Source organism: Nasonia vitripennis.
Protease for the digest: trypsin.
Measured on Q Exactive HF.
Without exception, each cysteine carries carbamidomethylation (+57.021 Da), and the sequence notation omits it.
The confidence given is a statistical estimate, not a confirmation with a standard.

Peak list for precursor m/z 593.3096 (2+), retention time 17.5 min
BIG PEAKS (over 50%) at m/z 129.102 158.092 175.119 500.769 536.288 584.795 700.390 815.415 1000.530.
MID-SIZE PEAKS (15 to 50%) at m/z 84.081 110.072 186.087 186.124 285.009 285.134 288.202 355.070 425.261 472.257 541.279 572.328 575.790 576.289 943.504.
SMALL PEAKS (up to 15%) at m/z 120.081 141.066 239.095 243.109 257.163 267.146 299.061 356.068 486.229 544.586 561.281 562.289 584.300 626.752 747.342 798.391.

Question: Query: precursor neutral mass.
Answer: 1184.605 Da. Working: subtract the proton mass 1.00728 from the m/z, then multiply by 2.

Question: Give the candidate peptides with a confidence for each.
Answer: NAGKDQFHIR
Probability: 99%

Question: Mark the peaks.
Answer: {"84.081": "imm. K-NH3", "110.072": "imm. H", "120.081": "imm. F", "158.092": "a2", "175.119": "y1", "186.087": "b2", "186.124": "internal-GK", "243.109": "b3", "285.134": "internal-FH", "288.202": "y2", "425.261": "y3", "472.257": "y7^2", "486.229": "b5", "500.769": "y8^2", "536.288": "y9^2", "572.328": "y4", "584.300": "precursor-H2O^2", "584.795": "precursor-NH3^2", "700.390": "y5", "798.391": "y6-NH3", "815.415": "y6", "943.504": "y7", "1000.530": "y8"}

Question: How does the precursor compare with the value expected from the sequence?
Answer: The deviation from the calculated m/z of 593.3098 is -0.3 ppm.

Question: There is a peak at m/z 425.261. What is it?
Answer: The peak at m/z 425.261 is y3: the last 3 residues (HIR), charge 1+.

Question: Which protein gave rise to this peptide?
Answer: Large ribosomal subunit protein uL16 (100120189, A0A7M7GGK3), residues 79 to 88.

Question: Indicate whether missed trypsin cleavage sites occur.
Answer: Yes, 1: after K4.